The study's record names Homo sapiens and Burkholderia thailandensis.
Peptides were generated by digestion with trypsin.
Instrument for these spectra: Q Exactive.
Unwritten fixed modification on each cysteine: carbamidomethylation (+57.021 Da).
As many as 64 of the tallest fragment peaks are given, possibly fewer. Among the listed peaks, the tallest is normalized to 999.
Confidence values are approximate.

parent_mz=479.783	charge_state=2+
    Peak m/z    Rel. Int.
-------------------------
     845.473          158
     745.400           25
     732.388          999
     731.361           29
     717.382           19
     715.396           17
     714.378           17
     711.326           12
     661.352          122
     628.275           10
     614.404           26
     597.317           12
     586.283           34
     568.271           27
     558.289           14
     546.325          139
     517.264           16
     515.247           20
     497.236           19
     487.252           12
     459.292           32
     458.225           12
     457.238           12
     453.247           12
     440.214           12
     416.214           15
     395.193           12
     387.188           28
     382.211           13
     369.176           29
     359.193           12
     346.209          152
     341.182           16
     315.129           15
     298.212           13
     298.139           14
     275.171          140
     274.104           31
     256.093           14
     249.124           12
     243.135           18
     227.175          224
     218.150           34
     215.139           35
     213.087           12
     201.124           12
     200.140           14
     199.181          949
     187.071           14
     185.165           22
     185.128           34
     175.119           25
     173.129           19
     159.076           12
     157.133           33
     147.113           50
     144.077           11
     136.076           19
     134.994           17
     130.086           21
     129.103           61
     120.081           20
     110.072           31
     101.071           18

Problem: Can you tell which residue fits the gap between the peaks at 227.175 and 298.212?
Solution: Difference 71.037, in line with alanine (A) (residue mass 71.037).

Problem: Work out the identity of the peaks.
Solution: 147.113 -> y1 +K | 218.150 -> y2 +A | 275.171 -> y3 +G | 346.209 -> y4 +A | 459.292 -> y5 +I | 546.325 -> y6 +S | 661.352 -> y7 +D | 732.388 -> y8 +A | 845.473 -> y9 +I | 227.175 -> b2 +II | 298.212 -> b3 +A | 129.103 -> y1-H2O | 130.086 -> y1-NH3 | 200.140 -> y2-H2O | 201.124 -> y2-NH3 | 714.378 -> y8-H2O | 199.181 -> a2 | 157.133 -> int IA-CO | 159.076 -> int AD-CO | 185.128 -> int IA | 187.071 -> int AD | 256.093 -> int ADS-H2O | 274.104 -> int ADS | 387.188 -> int IADS

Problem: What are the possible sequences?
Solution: IIADSIAGAK
Posterior probability: 99%

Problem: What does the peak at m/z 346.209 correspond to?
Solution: At m/z 346.209: y4, corresponding to the last 4 residues (AGAK), charge 1+.

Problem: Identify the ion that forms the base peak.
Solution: The identity of the m/z 732.388 peak is y8: the last 8 residues (ADSIAGAK), charge 1+.

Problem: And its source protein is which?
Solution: Leucine-, isoleucine-, valine-, threonine-, and alanine-binding protein (braC, A0AAW9CXF1, Burkholderia thailandensis), residues 311 to 320.